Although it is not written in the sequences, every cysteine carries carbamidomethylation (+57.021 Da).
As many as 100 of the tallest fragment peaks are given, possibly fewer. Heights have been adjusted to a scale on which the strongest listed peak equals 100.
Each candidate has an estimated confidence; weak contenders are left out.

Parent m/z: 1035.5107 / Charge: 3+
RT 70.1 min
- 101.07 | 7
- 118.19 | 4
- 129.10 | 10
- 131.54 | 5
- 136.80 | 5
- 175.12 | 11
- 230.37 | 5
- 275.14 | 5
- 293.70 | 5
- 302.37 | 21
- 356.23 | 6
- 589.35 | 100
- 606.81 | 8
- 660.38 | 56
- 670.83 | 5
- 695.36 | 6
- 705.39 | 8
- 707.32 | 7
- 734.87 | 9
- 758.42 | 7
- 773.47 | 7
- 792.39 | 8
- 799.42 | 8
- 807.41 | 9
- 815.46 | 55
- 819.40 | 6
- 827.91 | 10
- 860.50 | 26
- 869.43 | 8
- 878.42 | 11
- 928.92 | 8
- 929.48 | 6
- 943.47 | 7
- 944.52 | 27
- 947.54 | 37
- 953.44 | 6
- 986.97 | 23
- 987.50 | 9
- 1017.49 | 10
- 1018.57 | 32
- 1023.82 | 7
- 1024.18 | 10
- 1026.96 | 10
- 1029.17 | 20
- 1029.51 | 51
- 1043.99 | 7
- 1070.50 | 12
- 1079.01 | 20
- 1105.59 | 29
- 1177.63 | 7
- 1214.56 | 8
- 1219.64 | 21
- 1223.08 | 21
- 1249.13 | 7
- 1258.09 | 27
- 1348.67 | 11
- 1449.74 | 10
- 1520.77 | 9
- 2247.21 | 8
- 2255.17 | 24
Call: KQVENKENIEGAQDATENSASSLAPGFIR at M+1
Reliability: 0.90
Explained intensity: 61%
From protein: Tyrosine-protein kinase ABL2 (ABL2, P42684)
Protein's organism: Homo sapiens
Neutral mass: 3103.510 Da (M+1 peak)
Order not shown by the fragments: K1-V3, E4-E10, G11-A12, P25-I28
Fragment assignments: y5 at 589.35, y6 at 660.38, precursor-17^3+ at 1029.51, y9 at 947.54, y10 at 1018.57, y11 at 1105.59, b24^2+ at 1258.09, y8 at 860.50, y12 at 1219.64, precursor-18^3+ at 1029.17, b20^2+ at 1079.01, b20-17^2+ at 1070.50, y1 at 175.12, b16^2+ at 878.42, y13 at 1348.67, b15^2+ at 827.91, y14 at 1449.74, b13^2+ at 734.87, y15 at 1520.77, b16-18^2+ at 869.43, b10^2+ at 606.81, b14^2+ at 792.39, y7 at 773.47, imm Q at 101.07, b3 at 356.23, b15-17^2+ at 819.40, b12^2+ at 670.83

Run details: The material is from Homo sapiens. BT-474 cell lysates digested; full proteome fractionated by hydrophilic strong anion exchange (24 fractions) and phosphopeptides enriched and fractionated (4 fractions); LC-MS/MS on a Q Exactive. Sample conditions: material: cultured breast cancer cells; fraction: 01. The proteins underwent trypsin digestion. For these spectra the fragmentation method was HCD.